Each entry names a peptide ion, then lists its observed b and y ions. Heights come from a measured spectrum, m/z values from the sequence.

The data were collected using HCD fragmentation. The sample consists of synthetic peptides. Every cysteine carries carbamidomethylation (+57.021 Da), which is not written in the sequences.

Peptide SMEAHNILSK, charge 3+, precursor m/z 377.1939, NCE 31
147.113, 100 "y1"
219.080, 26 "b2"
234.145, 52 "y2"
287.682, 1 "y5(2+)"
335.634, 1 "b6(2+)"
347.229, 27 "y3"
356.211, 63 "y6(2+)"
391.730, 30 "y7(2+)"
448.718, 1 "b8(2+)"
456.251, 63 "y8(2+)"
460.313, 5 "y4"
492.234, 2 "b9(2+)"
521.771, 44 "y9(2+)"
556.218, 1 "b5"
574.356, 22 "y5"
670.261, 3 "b6"
711.415, 15 "y6"
782.452, 11 "y7"
783.345, 2 "b7"
896.429, 4 "b8"
911.495, 3 "y8"

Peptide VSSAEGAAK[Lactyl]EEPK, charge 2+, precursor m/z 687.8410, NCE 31
147.113, 100 "y1"
187.108, 15 "b2"
244.166, 14 "y2"
274.140, 3 "b3"
345.177, 8 "b4"
373.208, 1 "y3"
437.219, 1 "b9(2+)"
502.251, 30 "y4"
531.241, 6 "b6"
594.791, 4 "y11(2+)"
673.315, 2 "b8"
702.367, 9 "y5"
773.404, 9 "y6"
844.441, 5 "y7"
901.463, 29 "y8"
1030.505, 5 "y9"
1101.542, 8 "y10"
1188.574, 1 "y11"
1275.606, 3 "y12"

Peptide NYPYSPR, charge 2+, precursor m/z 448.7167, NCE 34
175.119, 19 "y1"
272.172, 15 "y2"
278.114, 3 "b2"
310.164, 13 "y5(2+)"
359.204, 17 "y3"
375.166, 1 "b3"
522.267, 33 "y4"
619.320, 100 "y5"
782.383, 1 "y6"

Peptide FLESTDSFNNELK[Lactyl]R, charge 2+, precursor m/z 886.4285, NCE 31
175.119, 51 "y1"
261.160, 100 "b2"
375.235, 27 "y2"
390.202, 28 "b3"
477.234, 7 "b4"
488.319, 29 "y3"
496.762, 1 "y7(2+)"
578.282, 1 "b5"
597.791, 1 "y9(2+)"
617.362, 24 "y4"
648.315, 1 "y10(2+)"
691.831, 1 "y11(2+)"
693.309, 3 "b6"
731.405, 24 "y5"
756.352, 1 "y12(2+)"
780.341, 2 "b7"
845.448, 52 "y6"
927.409, 1 "b8"
992.516, 34 "y7"
1041.452, 1 "b9"
1079.548, 60 "y8"
1194.575, 51 "y9"
1284.538, 1 "b11"
1295.623, 33 "y10"
1382.655, 51 "y11"
1511.697, 39 "y12"
1624.781, 1 "y13"

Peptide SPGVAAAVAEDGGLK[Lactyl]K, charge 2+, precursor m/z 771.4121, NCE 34
147.113, 20 "y1"
185.092, 25 "b2"
242.114, 100 "b3"
341.182, 30 "b4"
347.229, 42 "y2"
412.219, 26 "b5"
460.313, 8 "y3"
483.256, 20 "b6"
517.334, 11 "y4"
554.293, 16 "b7"
574.356, 54 "y5"
653.362, 8 "b8"
679.370, 4 "y14(2+)"
689.383, 28 "y6"
818.425, 28 "y7"
889.463, 70 "y8"
988.531, 54 "y9"
1059.568, 65 "y10"
1130.605, 69 "y11"
1201.642, 97 "y12"
1300.711, 8 "y13"
1357.732, 20 "y14"

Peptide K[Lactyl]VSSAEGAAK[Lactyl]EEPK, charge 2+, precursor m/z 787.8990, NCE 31
147.113, 17 "y1"
244.166, 36 "y2"
300.192, 52 "b2"
373.208, 9 "y3"
387.224, 39 "b3"
437.219, 1 "b9(2+)"
474.256, 7 "b4"
502.251, 16 "y4"
638.307, 1 "y12(2+)"
666.320, 1 "b12(2+)"
674.336, 34 "b6"
702.367, 14 "y5"
773.404, 21 "y6"
802.394, 1 "b8"
844.441, 5 "y7"
873.431, 1 "b9"
901.463, 33 "y8"
1030.505, 28 "y9"
1073.547, 1 "b10"
1101.542, 24 "y10"
1188.574, 11 "y11"
1202.590, 1 "b11"
1275.606, 100 "y12"
1331.633, 1 "b12"
1374.675, 11 "y13"
1428.685, 1 "b13"

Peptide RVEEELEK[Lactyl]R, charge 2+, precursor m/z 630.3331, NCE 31
175.119, 99 "y1"
256.177, 5 "b2"
375.235, 100 "y2"
385.219, 7 "b3"
438.227, 11 "y6(2+)"
504.278, 6 "y3"
514.262, 20 "b4"
617.362, 9 "y4"
643.305, 14 "b5"
746.404, 10 "y5"
756.389, 12 "b6"
875.447, 16 "y6"
885.431, 85 "b7"
1004.490, 9 "y7"
1085.547, 18 "b8"
1103.558, 18 "y8"

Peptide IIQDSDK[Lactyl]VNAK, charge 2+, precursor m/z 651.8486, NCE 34
147.113, 39 "y1"
218.150, 20 "y2"
227.175, 39 "b2"
332.193, 74 "y3"
355.234, 8 "b3"
417.222, 5 "y7(2+)"
431.261, 46 "y4"
538.765, 8 "y9(2+)"
631.377, 29 "y5"
746.404, 14 "y6"
833.436, 53 "y7"
948.463, 100 "y8"
1076.522, 82 "y9"
1156.584, 12 "b10"
1189.606, 9 "y10"

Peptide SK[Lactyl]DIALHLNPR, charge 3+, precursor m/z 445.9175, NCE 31
175.119, 24 "y1"
272.172, 34 "y2"
288.155, 42 "b2"
294.155, 4 "b5(2+)"
318.682, 74 "y5(2+)"
375.224, 40 "y6(2+)"
386.215, 33 "y3"
403.182, 25 "b3"
410.743, 52 "y7(2+)"
419.227, 7 "b7(2+)"
467.285, 32 "y8(2+)"
499.299, 96 "y4"
516.266, 12 "b4"
524.799, 100 "y9(2+)"
587.304, 14 "b5"
624.857, 11 "y10(2+)"
636.358, 79 "y5"
749.442, 27 "y6"
820.479, 47 "y7"
837.446, 1 "b7"

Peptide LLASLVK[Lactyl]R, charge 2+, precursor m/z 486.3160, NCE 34
175.119, 13 "y1"
227.175, 32 "b2"
294.197, 1 "y4(2+)"
298.213, 2 "b3"
375.235, 5 "y2"
385.245, 1 "b4"
474.303, 13 "y3"
587.388, 11 "y4"
674.420, 32 "y5"
745.457, 100 "y6"
858.541, 14 "y7"

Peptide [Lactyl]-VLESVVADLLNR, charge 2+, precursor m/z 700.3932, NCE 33
175.119, 100 "y1"
285.181, 24 "b2"
289.162, 10 "y2"
414.223, 10 "b3"
515.330, 18 "y4"
630.357, 12 "y5"
699.392, 9 "b6"
701.394, 28 "y6"
800.462, 61 "y7"
899.531, 12 "y8"
986.563, 27 "y9"
1115.605, 13 "y10"

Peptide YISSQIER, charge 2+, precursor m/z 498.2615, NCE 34
175.119, 13 "y1"
277.155, 6 "b2"
304.162, 2 "y2"
364.187, 1 "b3"
417.246, 3 "y3"
545.304, 3 "y4"
632.336, 10 "y5"
719.368, 100 "y6"
832.452, 10 "y7"

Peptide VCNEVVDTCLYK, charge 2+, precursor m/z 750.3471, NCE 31
147.113, 28 "y1"
260.106, 77 "b2"
310.176, 21 "y2"
374.149, 15 "b3"
400.186, 1 "y6(2+)"
423.260, 10 "y3"
503.192, 51 "b4"
583.291, 22 "y4"
602.260, 12 "b5"
684.339, 44 "y5"
799.365, 59 "y6"
898.434, 100 "y7"
997.502, 58 "y8"
1077.434, 1 "b9"
1126.545, 24 "y9"
1240.588, 68 "y10"
1400.618, 2 "y11"